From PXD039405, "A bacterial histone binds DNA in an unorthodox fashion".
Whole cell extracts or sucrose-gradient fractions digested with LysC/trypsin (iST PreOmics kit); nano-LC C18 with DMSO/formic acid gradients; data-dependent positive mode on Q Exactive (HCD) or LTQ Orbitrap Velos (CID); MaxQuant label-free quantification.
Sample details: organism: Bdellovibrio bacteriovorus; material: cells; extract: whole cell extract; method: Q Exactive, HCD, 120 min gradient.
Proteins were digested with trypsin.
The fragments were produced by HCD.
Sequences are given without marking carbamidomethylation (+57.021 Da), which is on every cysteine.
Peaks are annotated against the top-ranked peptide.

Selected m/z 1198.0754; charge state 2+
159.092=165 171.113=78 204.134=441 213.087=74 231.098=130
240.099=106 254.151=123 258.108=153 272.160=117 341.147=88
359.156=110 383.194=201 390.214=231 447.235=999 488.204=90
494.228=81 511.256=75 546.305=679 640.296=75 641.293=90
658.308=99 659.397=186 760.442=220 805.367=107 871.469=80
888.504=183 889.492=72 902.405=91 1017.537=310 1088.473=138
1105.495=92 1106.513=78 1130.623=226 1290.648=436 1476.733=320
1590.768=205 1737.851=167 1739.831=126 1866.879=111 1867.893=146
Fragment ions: y2 +GK (204.13), y3 +W (390.21), y4 +G (447.24), y5 +V (546.31), y6 +I (659.40), y7 +T (760.44), y8 +Q (888.50), y9 +E (1017.54), y10 +I (1130.62), y11 +C (1290.65), y12 +W (1476.73), y13 +N (1590.77), y14 +F (1737.85), y15 +E (1866.88), b2 +GL (171.11), b3 +T (272.16), b6 +EQE (658.31), b7 +F (805.37), b9 +NW (1105.50), y8-NH3 (871.47), b3-H2O (254.15), b4-H2O (383.19), b5-H2O (511.26), b6-H2O (640.30), b8-NH3 (902.41), b9-NH3 (1088.47), int(TE-H2O) (213.09), int(TE) (231.10), int(EQ-H2O) (240.10), int(EQ) (258.11), int(TEQ-H2O) (341.15), int(TEQ) (359.16), Imm-W (159.09), y15 13C (1867.89)
Possible sequences:
* GLTEQEFNWCIEQTIVGWGK (0.99)
Formula: C108H159N27O33S
Calculated monoisotopic mass: 2394.1314 Da
Mass error: +2.0 ppm
Backbone bonds with an ion: 16 of 19
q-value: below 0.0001
Protein match: Adenosylhomocysteinase (ahcY, Q6MNC0)
Position in protein: 130-149
Observed mass: 2394.136 Da